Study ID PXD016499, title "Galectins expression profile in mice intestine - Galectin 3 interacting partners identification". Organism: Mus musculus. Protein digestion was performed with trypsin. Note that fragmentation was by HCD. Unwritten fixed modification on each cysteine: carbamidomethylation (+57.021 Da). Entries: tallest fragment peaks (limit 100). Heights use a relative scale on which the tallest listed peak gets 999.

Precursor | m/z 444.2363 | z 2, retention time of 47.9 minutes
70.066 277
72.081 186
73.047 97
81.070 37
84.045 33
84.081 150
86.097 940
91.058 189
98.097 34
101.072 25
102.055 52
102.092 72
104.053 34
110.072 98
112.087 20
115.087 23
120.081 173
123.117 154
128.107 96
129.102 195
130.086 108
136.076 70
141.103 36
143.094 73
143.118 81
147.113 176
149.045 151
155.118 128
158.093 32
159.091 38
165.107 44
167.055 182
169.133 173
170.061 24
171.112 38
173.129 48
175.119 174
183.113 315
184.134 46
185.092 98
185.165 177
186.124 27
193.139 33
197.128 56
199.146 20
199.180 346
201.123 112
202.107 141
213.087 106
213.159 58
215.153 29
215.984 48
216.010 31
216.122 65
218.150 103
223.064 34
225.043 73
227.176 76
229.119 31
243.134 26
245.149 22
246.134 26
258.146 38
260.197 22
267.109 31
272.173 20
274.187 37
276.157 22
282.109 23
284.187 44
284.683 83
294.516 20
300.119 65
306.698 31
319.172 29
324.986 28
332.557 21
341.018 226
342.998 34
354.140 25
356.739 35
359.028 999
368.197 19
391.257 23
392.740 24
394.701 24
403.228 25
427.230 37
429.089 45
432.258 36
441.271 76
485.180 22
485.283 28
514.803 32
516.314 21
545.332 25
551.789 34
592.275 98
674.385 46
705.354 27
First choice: (+26)-VGLGGMEAK
Probability: 0.40
Observed mass: 886.458 Da
Assigned peaks:
147.113 → y1
218.150 → y2
592.275 → y6
705.354 → y7
183.113 → b2
129.102 → y1-H2O
130.086 → y1-NH3
201.123 → y2-NH3
98.097 → a1
155.118 → a2
72.081 → imm V
84.045 → imm E-H2O
84.081 → imm K-NH3
86.097 → imm L/I
102.055 → imm E
104.053 → imm M